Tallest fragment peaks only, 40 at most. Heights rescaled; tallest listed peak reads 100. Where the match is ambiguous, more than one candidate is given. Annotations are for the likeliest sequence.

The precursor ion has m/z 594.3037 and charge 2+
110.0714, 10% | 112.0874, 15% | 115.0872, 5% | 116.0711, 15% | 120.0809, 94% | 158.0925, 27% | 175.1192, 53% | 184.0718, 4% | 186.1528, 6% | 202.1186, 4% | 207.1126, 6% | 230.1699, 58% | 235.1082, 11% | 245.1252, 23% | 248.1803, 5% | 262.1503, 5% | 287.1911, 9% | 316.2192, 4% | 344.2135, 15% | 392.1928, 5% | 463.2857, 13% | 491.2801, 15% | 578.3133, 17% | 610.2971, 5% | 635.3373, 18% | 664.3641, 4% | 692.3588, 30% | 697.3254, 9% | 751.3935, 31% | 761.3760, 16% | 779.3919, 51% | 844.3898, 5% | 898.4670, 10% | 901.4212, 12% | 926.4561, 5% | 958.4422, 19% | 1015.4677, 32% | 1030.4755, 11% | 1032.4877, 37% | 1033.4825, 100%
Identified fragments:
y1 +R 175.1192
y2 +S 262.1503
y6 610.2971
y7 +S 697.3254
y8 +F 844.3898
y9 +G 901.4212
b1 +(+229.16)-G 287.1911
b2 +G 344.2135
b3 +F 491.2801
b4 +S 578.3133
b5 +G 635.3373
b6 +G 692.3588
b7 +S 779.3919
b8 +F 926.4561
y1-NH3 158.0925
y2-NH3 245.1252
y3-NH3 392.1928
b7-H2O 761.3760
a2 316.2192
a3 463.2857
a6 664.3641
a7 751.3935
a8 898.4670
int FS-CO 207.1126
int FS 235.1082
R-NH3 immonium 112.0874
F immonium 120.0809
cleaved tag 230.1699
Best hit: (+229.16)-GGFSGGSFSR
Match confidence: very high
Modified residues: a TMT 6/10/11-plex tag on the N-terminus
Calculated mass: 1186.5934 Da
Share of listed intensity explained: 70%
Backbone bonds with an ion: 9 of 9
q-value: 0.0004
From protein: Keratin, type I cytoskeletal 10 (KRT10, P13645)
Location: 50-59
Protein's organism: Homo sapiens
Peptide ends: one end was not made by the enzyme
Order not shown by the fragments: none

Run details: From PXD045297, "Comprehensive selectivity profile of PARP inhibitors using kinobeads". Derived from Homo sapiens. Conditions of this sample: material: lysate mix of HEK293, K-562, HepG2 cells and placenta; method: kinobeads pull-down, TMT labelled. Digested with trypsin.